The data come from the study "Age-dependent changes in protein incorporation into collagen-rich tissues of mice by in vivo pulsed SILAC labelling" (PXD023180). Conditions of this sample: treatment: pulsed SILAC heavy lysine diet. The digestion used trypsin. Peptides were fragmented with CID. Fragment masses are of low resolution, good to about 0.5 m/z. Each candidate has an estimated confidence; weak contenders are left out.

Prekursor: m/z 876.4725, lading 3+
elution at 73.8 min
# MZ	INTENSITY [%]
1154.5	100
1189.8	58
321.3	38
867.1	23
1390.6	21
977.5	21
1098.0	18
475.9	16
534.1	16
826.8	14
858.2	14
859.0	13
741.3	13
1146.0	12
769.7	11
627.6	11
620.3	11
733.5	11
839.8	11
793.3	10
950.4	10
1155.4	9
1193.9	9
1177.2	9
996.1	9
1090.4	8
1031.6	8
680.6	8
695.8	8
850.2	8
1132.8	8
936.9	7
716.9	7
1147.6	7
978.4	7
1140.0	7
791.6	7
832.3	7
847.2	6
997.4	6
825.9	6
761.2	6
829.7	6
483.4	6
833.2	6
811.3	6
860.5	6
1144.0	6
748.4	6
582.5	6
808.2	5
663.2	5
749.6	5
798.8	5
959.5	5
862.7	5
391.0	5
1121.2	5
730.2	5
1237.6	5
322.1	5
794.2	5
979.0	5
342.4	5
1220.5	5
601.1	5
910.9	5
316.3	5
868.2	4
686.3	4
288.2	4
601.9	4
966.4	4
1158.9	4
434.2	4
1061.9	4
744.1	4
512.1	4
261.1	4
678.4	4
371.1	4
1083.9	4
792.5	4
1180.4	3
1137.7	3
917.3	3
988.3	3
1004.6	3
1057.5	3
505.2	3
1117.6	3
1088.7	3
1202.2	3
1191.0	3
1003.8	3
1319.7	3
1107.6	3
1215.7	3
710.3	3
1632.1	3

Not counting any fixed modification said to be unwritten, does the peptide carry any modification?
Yes, the peptide has a heavy SILAC label on K7 and a heavy SILAC label on K24.

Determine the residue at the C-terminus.
Lysine (K).

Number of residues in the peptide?
Length: 24 residues.

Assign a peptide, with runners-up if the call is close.
- AFEEAEK(+6)NAPAIIFIDELDAIAPK(+6)	high

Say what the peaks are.
1154.5 is b21++, 1189.8 is b22++, 321.3 is y3, 1390.6 is b13, 977.5 is y9, 1098.0 is b20++, 769.7 is b14++, 620.3 is y6, 733.5 is y7, 793.3 is b7-H2O, 1090.4 is y10, 1031.6 is y19-H2O++, 695.8 is b13++, 825.9 is b15++, 811.3 is b7, 959.5 is y9-H2O, 862.7 is y8, 1237.6 is y11, 434.2 is y4, 1004.6 is b18++, 505.2 is y5

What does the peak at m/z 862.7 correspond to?
Identity of m/z 862.7: y8 - the last 8 residues (ELDAIAPK), charge 1+.

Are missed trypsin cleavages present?
The peptide contains none.